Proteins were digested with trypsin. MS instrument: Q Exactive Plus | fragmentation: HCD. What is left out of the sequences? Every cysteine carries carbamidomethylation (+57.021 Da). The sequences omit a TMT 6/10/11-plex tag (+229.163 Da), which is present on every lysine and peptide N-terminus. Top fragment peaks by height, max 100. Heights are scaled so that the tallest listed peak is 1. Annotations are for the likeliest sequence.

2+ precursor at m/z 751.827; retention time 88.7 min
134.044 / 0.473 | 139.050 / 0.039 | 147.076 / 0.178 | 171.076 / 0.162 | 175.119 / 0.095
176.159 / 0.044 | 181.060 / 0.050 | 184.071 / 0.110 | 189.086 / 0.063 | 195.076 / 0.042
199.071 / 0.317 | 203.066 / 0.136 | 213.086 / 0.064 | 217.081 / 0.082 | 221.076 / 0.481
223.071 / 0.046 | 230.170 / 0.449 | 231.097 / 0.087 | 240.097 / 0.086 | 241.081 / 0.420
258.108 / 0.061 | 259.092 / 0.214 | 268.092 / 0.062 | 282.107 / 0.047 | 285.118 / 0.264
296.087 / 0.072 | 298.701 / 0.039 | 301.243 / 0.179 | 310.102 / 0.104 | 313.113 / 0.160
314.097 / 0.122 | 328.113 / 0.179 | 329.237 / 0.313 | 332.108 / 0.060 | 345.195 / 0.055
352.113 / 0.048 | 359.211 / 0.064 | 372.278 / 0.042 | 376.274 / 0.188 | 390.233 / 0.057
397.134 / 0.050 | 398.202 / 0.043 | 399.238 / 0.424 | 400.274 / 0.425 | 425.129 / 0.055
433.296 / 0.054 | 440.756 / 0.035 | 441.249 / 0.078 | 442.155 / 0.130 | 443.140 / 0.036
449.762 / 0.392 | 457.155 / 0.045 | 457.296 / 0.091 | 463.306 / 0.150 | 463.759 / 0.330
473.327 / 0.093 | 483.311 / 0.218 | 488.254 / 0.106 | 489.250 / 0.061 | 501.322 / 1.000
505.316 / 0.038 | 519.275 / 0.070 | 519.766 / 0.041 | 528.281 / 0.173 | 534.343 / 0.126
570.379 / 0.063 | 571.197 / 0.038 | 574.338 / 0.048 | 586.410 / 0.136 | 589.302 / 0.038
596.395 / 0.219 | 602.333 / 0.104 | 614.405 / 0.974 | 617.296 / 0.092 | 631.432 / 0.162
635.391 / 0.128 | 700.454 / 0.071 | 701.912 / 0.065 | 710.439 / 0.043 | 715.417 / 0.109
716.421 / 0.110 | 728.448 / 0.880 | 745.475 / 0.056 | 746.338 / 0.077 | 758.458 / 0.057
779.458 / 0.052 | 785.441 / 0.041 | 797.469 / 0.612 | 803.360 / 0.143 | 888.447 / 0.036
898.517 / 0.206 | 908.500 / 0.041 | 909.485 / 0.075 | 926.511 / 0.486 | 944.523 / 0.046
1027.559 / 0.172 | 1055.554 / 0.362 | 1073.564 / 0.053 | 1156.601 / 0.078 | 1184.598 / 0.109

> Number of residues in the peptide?
A total of 11 residues.

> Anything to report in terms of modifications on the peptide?
Yes, record phosphorylation on S6.

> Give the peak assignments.
y1+ 134.044, y2+ 221.076, b1+ 329.237, b2+ 400.274, b3+ 501.322, b4+ 614.405, b5+ 728.448, y2-H2O+ 203.066, y3-H2O+ 332.108, b3-H2O+ 483.311, b4-H2O+ 596.395, b5-H2O+ 710.439, b6-H3PO4+ 797.469, b7-H3PO4+ 926.511, b8-H3PO4+ 1055.554, b9-H3PO4+ 1184.598, a1+ 301.243, a2+ 372.278, a3+ 473.327, a4+ 586.410, a5+ 700.454, ES-CO internal 189.086, ES-H2O internal 199.071, ES internal 217.081, EE-CO internal 231.097, EE-H2O internal 241.081, EE internal 259.092, cleaved tag 230.170

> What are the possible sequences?
1. VATLNS[+79.9663]EEESD, 99%

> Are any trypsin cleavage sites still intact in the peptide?
None present.

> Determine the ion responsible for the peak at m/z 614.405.
The peak at m/z 614.405 is assigned to b4+, which represents the first 4 residues (VATL), charge 1+.

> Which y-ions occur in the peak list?
y1 and y2.

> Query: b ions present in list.
b1, b2, b3, b4 and b5.